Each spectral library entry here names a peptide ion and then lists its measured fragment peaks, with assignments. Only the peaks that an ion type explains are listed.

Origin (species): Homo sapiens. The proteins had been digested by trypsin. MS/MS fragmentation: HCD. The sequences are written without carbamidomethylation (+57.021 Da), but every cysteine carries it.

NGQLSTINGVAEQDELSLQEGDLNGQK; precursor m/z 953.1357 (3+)
101.071 450 imm(Q)
129.102 343 y1-H2O
130.086 160 y1-NH3
147.113 355 y1
172.072 151 b2
173.128 197 int. LS-CO
201.087 189 int. AE
201.123 167 int. LS
228.134 122 int. IN
242.150 162 int. QL
244.093 175 int. QD
245.077 202 int. DE
258.145 113 y2-NH3
271.141 115 int. NGV
283.103 187 b3-NH3
300.130 804 b3
332.193 378 y3
355.124 148 int. EQD-H2O
373.134 220 int. EQD
413.215 448 b4
444.172 150 int. AEQD
446.236 424 y4
485.734 190 y9-H2O++
486.227 122 y9-NH3++
500.244 119 b5
559.321 362 y5
583.285 136 b6-H2O
674.349 173 y6
696.372 243 b7-H2O
731.369 999 y7
842.400 227 y8-H2O
860.412 955 y8
868.417 115 b9-NH3
966.499 133 b10-H2O
967.493 224 b10-NH3
970.456 139 y9-H2O
971.444 650 y9-NH3
984.513 225 b10
988.470 649 y9
1037.536 123 b11-H2O
1055.542 120 b11
1101.552 400 y10
1188.586 757 y11
1301.675 121 y12
Assignment confidence: 0.99

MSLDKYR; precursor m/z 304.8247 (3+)
136.075 62 imm(Y)
157.108 17 y1-H2O
158.092 41 y1-NH3
173.128 999 int. SL-CO
175.119 333 y1
183.113 111 int. SL-H2O
191.084 28 a2
201.123 124 int. SL
225.128 80 y3-NH3++
229.117 18 int. LD
233.641 66 y3++
244.129 39 int. DK
282.641 16 y4-NH3++
291.155 105 y4++
298.139 10 int. SLD-H2O
316.149 14 int. SLD
321.156 46 y2-NH3
338.182 359 y2
347.695 79 y5++
382.207 16 y6-H2O++
391.213 160 y6++
449.252 36 y3-NH3
466.277 546 y3
563.295 47 y4-H2O
564.279 102 y4-NH3
581.303 749 y4
Assignment confidence: 0.99

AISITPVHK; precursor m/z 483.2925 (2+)
110.071 45 imm(H)
129.103 14 y1-H2O
130.087 15 y1-NH3
147.113 29 y1
157.134 870 a2
173.129 139 int. IS-CO
185.128 240 b2
201.123 78 int. IS
237.134 12 int. VH
254.150 71 b3-H2O
266.161 89 y2-H2O
272.160 85 b3
284.172 213 y2
291.173 15 y5++
302.170 33 int. SIT
334.187 38 int. PVH
367.234 23 b4-H2O
382.225 28 y7-H2O++
383.240 20 y3
391.233 66 y7++
435.236 29 int. TPVH
447.772 27 y8++
462.283 38 y4-H2O
474.288 13 parent-H2O++
480.293 348 y4
563.329 48 y5-H2O
581.341 336 y5
676.414 17 y6-H2O
694.422 124 y6
763.443 60 y7-H2O
781.456 999 y7
Assignment confidence: 0.99